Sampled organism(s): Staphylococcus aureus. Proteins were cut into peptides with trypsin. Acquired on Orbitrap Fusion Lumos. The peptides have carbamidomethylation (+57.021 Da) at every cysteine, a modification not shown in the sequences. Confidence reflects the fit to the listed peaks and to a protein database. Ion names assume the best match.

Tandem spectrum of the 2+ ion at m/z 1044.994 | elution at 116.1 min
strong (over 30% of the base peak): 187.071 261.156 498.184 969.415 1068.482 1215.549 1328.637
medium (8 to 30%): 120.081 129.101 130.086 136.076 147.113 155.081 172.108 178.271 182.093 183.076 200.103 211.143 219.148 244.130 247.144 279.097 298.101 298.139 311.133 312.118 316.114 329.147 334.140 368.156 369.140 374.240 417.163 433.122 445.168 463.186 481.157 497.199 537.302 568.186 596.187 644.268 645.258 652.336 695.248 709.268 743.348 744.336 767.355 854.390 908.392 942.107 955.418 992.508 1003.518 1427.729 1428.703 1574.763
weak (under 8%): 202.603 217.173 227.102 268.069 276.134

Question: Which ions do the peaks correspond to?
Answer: 1328.637 = y11, 1215.549 = y10, 969.415 = y8, 498.184 = b5-NH3, 1068.482 = y9, 261.156 = y2, 187.071 = int EG, 854.390 = y7, 537.302 = y4, 329.147 = b3, 645.258 = b6-NH3, 652.336 = y5, 1574.763 = y13, 298.101 = int EGE-H2O, 497.199 = b5-H2O, 312.118 = b3-NH3, 374.240 = y3, 316.114 = int EGE, 767.355 = y6, 120.081 = F immonium, 334.140 = int GEF, 172.108 = a2, 200.103 = b2, 481.157 = int SDDY, 136.076 = Y immonium, 183.076 = b2-NH3, 369.140 = b4-NH3, 743.348 = b7-H2O, 247.144 = int FV, 644.268 = b6-H2O, 129.101 = y1-H2O, 244.130 = y2-NH3, 463.186 = int EGEF, 311.133 = b3-H2O, 182.093 = b2-H2O, 433.122 = int DSDD, 368.156 = b4-H2O, 219.148 = int FV-CO, 417.163 = int VDSD, 147.113 = y1, 279.097 = int DY, 130.086 = y1-NH3

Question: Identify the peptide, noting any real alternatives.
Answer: QAEGEFVLFVDSDDYINK - 99%

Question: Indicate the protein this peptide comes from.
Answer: Poly(ribitol-phosphate) beta-N-acetylglucosaminyltransferase TarS (tarS, A0A0H3JPC6), residues 82 to 99.